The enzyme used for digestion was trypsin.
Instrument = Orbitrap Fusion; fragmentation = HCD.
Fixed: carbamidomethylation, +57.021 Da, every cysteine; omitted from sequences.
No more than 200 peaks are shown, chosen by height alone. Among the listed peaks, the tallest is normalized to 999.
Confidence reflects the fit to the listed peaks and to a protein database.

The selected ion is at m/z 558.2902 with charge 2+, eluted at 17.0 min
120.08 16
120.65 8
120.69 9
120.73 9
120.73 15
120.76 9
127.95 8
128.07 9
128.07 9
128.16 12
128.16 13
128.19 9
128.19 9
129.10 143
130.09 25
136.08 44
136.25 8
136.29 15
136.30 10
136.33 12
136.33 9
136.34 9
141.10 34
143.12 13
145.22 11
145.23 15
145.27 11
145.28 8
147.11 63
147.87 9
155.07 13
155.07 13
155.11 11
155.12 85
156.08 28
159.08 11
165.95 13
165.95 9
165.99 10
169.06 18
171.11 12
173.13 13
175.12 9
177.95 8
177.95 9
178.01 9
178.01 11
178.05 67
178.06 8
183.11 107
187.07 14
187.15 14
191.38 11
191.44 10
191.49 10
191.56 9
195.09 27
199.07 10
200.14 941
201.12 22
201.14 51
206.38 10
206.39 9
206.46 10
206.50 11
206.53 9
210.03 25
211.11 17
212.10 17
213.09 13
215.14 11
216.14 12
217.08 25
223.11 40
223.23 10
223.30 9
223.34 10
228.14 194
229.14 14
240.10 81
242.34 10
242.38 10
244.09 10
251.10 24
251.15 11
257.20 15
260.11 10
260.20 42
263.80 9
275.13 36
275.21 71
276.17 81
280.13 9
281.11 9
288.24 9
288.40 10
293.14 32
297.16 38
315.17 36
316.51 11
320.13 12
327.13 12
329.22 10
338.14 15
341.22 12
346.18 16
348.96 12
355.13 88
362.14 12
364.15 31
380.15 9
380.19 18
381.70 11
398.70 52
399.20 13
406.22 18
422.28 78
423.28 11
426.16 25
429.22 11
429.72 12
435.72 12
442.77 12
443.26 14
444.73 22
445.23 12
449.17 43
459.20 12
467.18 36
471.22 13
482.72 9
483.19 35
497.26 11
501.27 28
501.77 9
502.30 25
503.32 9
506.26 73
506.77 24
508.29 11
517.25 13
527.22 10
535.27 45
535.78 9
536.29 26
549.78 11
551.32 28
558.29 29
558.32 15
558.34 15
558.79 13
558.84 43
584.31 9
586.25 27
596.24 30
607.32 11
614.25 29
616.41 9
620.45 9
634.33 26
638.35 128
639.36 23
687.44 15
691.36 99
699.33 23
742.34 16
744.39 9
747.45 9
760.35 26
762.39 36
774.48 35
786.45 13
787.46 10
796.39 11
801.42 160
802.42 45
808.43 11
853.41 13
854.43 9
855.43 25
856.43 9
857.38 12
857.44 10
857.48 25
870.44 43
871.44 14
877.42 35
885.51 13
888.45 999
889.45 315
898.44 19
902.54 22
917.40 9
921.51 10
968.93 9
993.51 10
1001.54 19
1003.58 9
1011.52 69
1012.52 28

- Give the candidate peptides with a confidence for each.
  NISYSEFKK
Confidence in the match: almost certain, 99%

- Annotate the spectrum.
  888.45,y(7)
200.14,a(2)
889.45,y(7) 13C
228.14,b(2)
801.42,y(6)
129.10,y(1)-H2O
638.35,y(5)
183.11,internal IS-H2O
276.17,internal FK
422.28,y(3)
275.21,y(2)
147.11,y(1)
201.14,a(2) 13C
802.42,y(6) 13C
136.08,imm Y
870.44,y(7)-H2O
223.11,internal SY-CO
297.16,b(3)-H2O
467.18,internal SYSE
315.17,b(3)
364.15,internal SEF
558.29,parent++
551.32,y(4)
501.27,y(8)++
130.09,y(1)-NH3
217.08,internal SE
251.10,internal SY
639.36,y(5) 13C
444.73,y(7)++
201.12,internal IS
1001.54,y(8)
211.11,b(2)-NH3
120.08,imm F
257.20,y(2)-H2O
338.14,internal SYS
871.44,y(7)-H2O 13C
229.14,b(2) 13C
173.13,internal IS-CO
558.79,parent++ 13C
435.72,y(7)-H2O++
320.13,internal SYS-H2O
445.23,y(7)++ 13C
362.14,internal YSE-H2O
549.78,parent-NH3++
423.28,y(3) 13C
199.07,internal SE-H2O
527.22,internal YSEF
501.77,y(8)++ 13C
380.15,internal YSE

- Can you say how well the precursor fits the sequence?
  With a calculated m/z of 558.2902, the error comes to 0.0 ppm.

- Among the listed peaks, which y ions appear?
  y1, y2, y3, y4, y5, y6, y7 and y8.

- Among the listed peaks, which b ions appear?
  b2 and b3.